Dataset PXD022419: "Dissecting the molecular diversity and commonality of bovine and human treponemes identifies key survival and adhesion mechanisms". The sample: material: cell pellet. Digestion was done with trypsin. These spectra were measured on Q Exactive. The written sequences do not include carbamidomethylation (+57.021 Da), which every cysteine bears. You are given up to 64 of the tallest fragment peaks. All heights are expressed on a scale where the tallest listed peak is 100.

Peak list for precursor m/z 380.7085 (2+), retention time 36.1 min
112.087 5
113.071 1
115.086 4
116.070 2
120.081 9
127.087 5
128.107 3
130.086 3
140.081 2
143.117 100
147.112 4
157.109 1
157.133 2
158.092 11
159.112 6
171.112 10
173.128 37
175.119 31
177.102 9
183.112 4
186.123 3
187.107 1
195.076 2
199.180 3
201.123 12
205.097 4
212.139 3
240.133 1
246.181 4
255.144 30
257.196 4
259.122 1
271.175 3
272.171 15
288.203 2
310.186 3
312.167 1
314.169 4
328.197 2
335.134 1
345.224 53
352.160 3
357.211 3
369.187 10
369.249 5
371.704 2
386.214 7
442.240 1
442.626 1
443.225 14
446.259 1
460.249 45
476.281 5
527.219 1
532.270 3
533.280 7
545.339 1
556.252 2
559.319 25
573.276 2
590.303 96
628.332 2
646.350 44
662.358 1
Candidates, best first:
1. GIGFNPR, 99%
Modifications: none; Calculated mass: 759.4028 Da; Share of listed intensity explained: 51%; Neutral mass: 759.402 Da; Order taken from the database: G1-I2
Fragment assignments: immonium R-NH3 = 112.09; immonium F = 120.08; a2 = 143.12; y1-H2O = 157.11; y1-NH3 = 158.09; b2 = 171.11; y1 = 175.12; internal-GF-CO = 177.10; internal-GF = 205.10; y2-NH3 = 255.14; y2 = 272.17; y3-NH3 = 369.19; precursor-H2O²⁺ = 371.70; y3 = 386.21; y4 = 533.28; y5-NH3 = 573.28; y5 = 590.30